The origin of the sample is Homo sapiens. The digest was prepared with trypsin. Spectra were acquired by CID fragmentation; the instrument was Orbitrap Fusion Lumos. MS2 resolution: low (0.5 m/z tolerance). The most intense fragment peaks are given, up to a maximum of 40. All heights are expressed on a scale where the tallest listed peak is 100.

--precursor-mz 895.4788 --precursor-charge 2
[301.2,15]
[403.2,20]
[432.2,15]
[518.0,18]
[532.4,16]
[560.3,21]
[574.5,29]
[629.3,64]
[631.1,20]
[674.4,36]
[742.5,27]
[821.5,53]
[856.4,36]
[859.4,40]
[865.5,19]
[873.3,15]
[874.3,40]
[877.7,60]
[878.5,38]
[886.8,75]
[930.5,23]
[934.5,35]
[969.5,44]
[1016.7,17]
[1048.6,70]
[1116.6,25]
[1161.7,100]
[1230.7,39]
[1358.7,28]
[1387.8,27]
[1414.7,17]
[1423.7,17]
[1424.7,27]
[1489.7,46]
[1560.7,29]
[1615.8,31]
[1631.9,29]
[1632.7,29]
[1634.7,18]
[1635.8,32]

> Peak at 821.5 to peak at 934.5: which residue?
The observed gap, 113.0, agrees with the residue mass of leucine or isoleucine (L/I), 113.1.

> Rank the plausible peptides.
* (tmt)-AMQNFLNLPEVER, probability 99%

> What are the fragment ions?
301.2 b1 | 403.2 y3 | 432.2 b2 | 532.4 a3 or y4 | 560.3 b3 | 629.3 y5 | 674.4 b4 | 742.5 y6 | 821.5 b5 | 856.4 y7 | 886.8 precursor-H2O²⁺ | 934.5 b6 | 969.5 y8 | 1048.6 b7 | 1116.6 y9 | 1161.7 b8 | 1230.7 y10 | 1358.7 y11 | 1387.8 b10 | 1489.7 y12 | 1615.8 b12

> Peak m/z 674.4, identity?
Peak m/z 674.4 -> b4: the first 4 residues (AMQN), charge 1+.